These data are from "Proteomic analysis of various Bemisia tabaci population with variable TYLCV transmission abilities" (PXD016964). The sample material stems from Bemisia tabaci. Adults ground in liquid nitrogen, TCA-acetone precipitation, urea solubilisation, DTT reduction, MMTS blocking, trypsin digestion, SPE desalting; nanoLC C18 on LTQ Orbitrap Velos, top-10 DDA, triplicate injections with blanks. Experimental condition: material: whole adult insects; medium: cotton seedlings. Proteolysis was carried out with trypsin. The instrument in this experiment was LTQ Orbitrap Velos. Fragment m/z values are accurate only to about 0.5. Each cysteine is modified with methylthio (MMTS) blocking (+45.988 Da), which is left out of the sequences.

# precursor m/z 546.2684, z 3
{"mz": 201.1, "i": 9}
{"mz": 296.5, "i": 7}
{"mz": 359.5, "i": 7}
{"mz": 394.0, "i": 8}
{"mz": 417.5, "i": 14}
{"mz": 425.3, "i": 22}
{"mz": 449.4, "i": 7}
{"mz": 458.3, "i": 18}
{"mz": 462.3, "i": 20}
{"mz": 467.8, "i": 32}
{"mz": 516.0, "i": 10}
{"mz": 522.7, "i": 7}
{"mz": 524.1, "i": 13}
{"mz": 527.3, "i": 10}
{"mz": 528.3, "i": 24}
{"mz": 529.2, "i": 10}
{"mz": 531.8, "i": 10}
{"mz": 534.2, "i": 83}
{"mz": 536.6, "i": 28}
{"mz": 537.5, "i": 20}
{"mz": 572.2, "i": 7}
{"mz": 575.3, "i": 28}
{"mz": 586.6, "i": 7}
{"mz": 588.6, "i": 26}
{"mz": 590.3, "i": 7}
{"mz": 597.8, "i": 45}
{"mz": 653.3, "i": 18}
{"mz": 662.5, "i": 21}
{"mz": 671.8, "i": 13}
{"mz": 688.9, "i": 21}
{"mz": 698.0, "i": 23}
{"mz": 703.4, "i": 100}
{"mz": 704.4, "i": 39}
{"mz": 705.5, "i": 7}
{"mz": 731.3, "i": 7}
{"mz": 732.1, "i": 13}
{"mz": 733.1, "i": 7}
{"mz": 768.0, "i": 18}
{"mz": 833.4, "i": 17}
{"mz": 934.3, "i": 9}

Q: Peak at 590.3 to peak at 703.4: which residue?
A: The peaks are 113.1 apart, matching leucine or isoleucine (L/I) with residue mass 113.1.

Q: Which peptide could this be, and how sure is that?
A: {"ELAEFLTEEIDAEK": "99%"}

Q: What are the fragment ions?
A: 462.3 -> y4, 575.3 -> y5, 704.4 -> y6, 833.4 -> y7, 417.5 -> y7++, 597.8 -> y10++, 662.5 -> y11++, 698.0 -> y12++, 590.3 -> b5, 703.4 -> b6, 531.8 -> b9++, 588.6 -> b10++, 688.9 -> y12-H2O++, 425.3 -> b4-H2O, 394.0 -> b7-H2O++, 458.3 -> b8-H2O++, 705.5 -> y6 isotope